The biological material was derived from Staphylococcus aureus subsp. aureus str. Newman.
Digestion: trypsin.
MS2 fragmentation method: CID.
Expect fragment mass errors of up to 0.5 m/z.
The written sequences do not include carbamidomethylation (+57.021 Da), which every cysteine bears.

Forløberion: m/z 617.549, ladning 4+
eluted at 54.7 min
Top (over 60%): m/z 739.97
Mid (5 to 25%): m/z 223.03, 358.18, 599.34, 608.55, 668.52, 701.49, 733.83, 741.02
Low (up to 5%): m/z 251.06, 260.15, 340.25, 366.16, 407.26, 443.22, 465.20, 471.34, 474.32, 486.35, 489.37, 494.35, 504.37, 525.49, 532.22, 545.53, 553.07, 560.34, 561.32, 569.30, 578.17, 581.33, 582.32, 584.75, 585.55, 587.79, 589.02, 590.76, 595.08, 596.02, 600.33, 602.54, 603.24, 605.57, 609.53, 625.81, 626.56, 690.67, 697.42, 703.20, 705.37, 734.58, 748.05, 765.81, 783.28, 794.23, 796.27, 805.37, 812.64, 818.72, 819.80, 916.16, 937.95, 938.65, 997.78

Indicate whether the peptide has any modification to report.
The answer is no.

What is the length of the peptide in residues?
The peptide has 21 residues.

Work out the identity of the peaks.
y16++	937.95
y17+++ +K	668.52
y18+++ +V	701.49
y19+++ +D	739.97
b2 +SY	251.06
b3 +D	366.16
b16++	916.16
y19-H2O+++	733.83
a2	223.03

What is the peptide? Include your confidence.
SYDVKPPAETEEQREAYLADR 99%